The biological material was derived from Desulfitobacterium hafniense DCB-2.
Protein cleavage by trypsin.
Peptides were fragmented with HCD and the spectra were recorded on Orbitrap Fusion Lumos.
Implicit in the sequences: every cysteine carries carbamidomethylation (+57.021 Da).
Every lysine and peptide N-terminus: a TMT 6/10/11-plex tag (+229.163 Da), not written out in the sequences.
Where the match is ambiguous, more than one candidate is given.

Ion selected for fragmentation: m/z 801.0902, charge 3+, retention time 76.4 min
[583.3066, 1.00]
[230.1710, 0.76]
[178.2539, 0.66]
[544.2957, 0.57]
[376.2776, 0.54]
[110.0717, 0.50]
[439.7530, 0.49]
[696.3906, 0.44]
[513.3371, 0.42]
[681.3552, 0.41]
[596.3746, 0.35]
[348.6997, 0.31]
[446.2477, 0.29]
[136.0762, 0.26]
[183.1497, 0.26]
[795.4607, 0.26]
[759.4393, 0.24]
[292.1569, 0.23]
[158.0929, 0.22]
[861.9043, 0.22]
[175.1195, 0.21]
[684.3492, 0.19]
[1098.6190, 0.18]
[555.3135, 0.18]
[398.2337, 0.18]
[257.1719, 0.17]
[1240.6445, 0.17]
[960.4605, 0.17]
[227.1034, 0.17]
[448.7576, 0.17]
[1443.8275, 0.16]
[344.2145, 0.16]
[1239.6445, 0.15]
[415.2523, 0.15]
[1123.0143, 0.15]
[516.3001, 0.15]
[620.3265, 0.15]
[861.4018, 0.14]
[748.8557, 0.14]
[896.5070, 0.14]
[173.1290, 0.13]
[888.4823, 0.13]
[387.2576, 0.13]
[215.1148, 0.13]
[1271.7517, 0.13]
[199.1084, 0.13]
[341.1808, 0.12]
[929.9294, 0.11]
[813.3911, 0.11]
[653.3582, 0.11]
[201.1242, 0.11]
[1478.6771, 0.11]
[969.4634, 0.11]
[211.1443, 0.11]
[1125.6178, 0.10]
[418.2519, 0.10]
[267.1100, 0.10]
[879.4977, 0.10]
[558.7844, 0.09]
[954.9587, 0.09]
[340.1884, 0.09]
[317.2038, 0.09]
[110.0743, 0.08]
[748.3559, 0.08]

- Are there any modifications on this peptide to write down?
  Yes. Modification list: oxidation on M14.

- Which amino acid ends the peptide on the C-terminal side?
  That is lysine (K).

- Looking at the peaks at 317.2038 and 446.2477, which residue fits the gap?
  Observed difference: 129.0439. Matching residue: glutamate (E). Residue mass: 129.0426.

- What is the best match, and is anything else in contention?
  SEHIVTVEDPIEYM[Oxidation]HK, probability 99%

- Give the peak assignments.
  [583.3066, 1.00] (b3)
[230.1710, 0.76] (tag ion)
[178.2539, 0.66] (unassigned)
[544.2957, 0.57] (unassigned)
[376.2776, 0.54] (y1)
[110.0717, 0.50] (imm(H))
[439.7530, 0.49] (b6-H2O²⁺)
[696.3906, 0.44] (b4)
[513.3371, 0.42] (y2)
[681.3552, 0.41] (unassigned)
[596.3746, 0.35] (y3-CH4SO)
[348.6997, 0.31] (b4²⁺)
[446.2477, 0.29] (b2)
[136.0762, 0.26] (imm(Y))
[183.1497, 0.26] (int(PI-CO))
[795.4607, 0.26] (b5)
[759.4393, 0.24] (y4-CH4SO)
[292.1569, 0.23] (b3²⁺)
[158.0929, 0.22] (unassigned)
[861.9043, 0.22] (unassigned)
[175.1195, 0.21] (unassigned)
[684.3492, 0.19] (unassigned)
[1098.6190, 0.18] (y7-CH4SO)
[555.3135, 0.18] (a3)
[398.2337, 0.18] (b5²⁺)
[257.1719, 0.17] (y2²⁺)
[1240.6445, 0.17] (b9 M+1)
[960.4605, 0.17] (unassigned)
[227.1034, 0.17] (unassigned)
[448.7576, 0.17] (b6²⁺)
[1443.8275, 0.16] (unassigned)
[344.2145, 0.16] (unassigned)
[1239.6445, 0.15] (b9)
[415.2523, 0.15] (unassigned)
[1123.0143, 0.15] (unassigned)
[516.3001, 0.15] (unassigned)
[620.3265, 0.15] (b9²⁺)
[861.4018, 0.14] (unassigned)
[748.8557, 0.14] (unassigned)
[896.5070, 0.14] (b6)
[173.1290, 0.13] (int(VT-CO))
[888.4823, 0.13] (y5-CH4SO)
[387.2576, 0.13] (unassigned)
[215.1148, 0.13] (unassigned)
[1271.7517, 0.13] (unassigned)
[199.1084, 0.13] (unassigned)
[341.1808, 0.12] (unassigned)
[929.9294, 0.11] (unassigned)
[813.3911, 0.11] (unassigned)
[653.3582, 0.11] (unassigned)
[201.1242, 0.11] (int(VT))
[1478.6771, 0.11] (unassigned)
[969.4634, 0.11] (unassigned)
[211.1443, 0.11] (int(PI))
[1125.6178, 0.10] (unassigned)
[418.2519, 0.10] (a2)
[267.1100, 0.10] (int(EH))
[879.4977, 0.10] (unassigned)
[558.7844, 0.09] (unassigned)
[954.9587, 0.09] (unassigned)
[340.1884, 0.09] (int(PIE))
[317.2038, 0.09] (b1)
[110.0743, 0.08] (unassigned)
[748.3559, 0.08] (unassigned)

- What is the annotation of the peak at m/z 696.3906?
  m/z 696.3906 is identified as b4, representing the first 4 residues (SEHI), charge 1+.

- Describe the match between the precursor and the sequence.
  We calculate m/z 801.0873, so the error is +3.6 ppm.

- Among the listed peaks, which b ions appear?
  b1, b2, b3, b4, b5, b6 and b9.

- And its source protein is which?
  Twitching motility protein (Dhaf_3527, B8FQ84), residues 152 to 167.